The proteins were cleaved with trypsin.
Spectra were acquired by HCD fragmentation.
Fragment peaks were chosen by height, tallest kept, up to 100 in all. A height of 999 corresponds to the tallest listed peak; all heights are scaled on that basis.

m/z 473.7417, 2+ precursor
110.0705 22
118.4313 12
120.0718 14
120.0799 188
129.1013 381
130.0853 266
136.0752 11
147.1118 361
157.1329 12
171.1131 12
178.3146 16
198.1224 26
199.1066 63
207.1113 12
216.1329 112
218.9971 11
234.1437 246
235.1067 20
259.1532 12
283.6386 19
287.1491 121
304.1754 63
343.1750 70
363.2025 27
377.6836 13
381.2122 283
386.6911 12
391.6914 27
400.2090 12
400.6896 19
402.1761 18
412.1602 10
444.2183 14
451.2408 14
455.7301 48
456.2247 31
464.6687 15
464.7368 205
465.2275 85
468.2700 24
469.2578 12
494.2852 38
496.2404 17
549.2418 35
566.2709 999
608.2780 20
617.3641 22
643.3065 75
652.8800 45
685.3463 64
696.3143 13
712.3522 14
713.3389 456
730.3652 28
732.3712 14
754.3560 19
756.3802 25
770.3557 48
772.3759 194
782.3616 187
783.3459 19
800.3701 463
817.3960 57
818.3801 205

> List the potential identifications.
FRFDFSK
Est. probability: 0.99

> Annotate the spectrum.
y1 at 147.11; y2 at 234.14; y3 at 381.21; y4 at 496.24; y5 at 643.31; y6^2 at 400.21; b2 at 304.18; b3 at 451.24; b4 at 566.27; b4^2 at 283.64; b5 at 713.34; b6 at 800.37; b6^2 at 400.69; y1-H2O at 129.10; y1-NH3 at 130.09; y2-H2O at 216.13; y3-H2O at 363.20; b2-NH3 at 287.15; b4-NH3 at 549.24; b5-NH3 at 696.31; b6-H2O at 782.36; b6-NH3 at 783.35; a5 at 685.35; a6 at 772.38; precursor-H2O^2 at 464.74; precursor-NH3^2 at 465.23; internal FS-CO at 207.11; internal FS at 235.11; immonium F at 120.08

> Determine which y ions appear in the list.
y1, y2, y3, y4, y5 and y6.

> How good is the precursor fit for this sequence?
A theoretical m/z of 473.7427 puts the error at -2.1 ppm.

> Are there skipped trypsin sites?
It contains 1, located after R2.